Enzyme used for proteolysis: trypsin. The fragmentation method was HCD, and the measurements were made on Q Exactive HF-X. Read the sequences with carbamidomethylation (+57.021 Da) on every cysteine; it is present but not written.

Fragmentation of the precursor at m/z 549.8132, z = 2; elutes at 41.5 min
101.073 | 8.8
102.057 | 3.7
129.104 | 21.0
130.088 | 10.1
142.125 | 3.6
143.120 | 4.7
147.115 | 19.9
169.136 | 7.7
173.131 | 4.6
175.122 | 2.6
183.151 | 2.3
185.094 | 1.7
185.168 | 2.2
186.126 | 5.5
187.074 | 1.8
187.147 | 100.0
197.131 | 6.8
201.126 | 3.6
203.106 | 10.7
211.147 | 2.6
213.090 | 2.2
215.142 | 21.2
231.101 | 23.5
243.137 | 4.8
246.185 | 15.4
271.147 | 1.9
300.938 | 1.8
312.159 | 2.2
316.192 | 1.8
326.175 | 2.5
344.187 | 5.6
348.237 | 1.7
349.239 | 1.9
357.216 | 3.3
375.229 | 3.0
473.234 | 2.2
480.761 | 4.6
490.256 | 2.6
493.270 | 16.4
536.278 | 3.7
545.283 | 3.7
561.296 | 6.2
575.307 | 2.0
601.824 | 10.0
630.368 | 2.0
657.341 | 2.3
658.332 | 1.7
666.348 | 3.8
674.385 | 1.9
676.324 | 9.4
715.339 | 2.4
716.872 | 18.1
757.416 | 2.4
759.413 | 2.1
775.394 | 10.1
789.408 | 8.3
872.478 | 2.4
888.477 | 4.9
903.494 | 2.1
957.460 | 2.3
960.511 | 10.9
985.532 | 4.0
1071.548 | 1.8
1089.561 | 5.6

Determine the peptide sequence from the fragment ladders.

Converting the precursor at m/z 549.8132 (2+) to neutral mass gives 1097.612 Da.

y ladder as read from the C-terminus, with water plus a proton (19.018) as the base:
y1 147.115: +128.097 = K
y2 246.185: +99.070 = V
y3 375.229: +129.044 = E
y5 575.307: +200.078 = a mass that would fit A + E
y6 674.385: +99.078 = V
y7 789.408: +115.023 = D
y8 888.477: +99.069 = V
y9 985.532: +97.055 = P
Going from the last y ion to the whole peptide (MH+): 113.09 = L/I

Putting the steps together: LPVDV[gap 200.078]EVK. This is not a full sequence. Leu and Ile weigh the same, so both are written L.

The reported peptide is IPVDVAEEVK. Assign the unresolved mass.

AE weighs 200.080, for the gap of 200.078.
The peptide's calculated mass is 1097.597 Da.

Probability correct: 0.99
Annotation: y1-18 129.104 | y1 147.115 | y9^2 493.270 | y2 246.185 | y1-17 130.088 | y7 789.408 | y8 888.477 | y9 985.532 | imm. E 102.057 | y3-18 357.216 | y3 375.229 | b2 211.147 | a2 183.151 | internal PVD 312.159 | y5 575.307 | y6 674.385
Another precursor seems to contribute: TLTELEGKVDADEVK (3+, m/z 549.63): b2 215.142 | b3 316.192 | y4 490.256 | y5 561.296 | y6 676.324 | y7 775.394 | b8 872.478 | y8 903.494 | y9 960.511 | y10 1089.561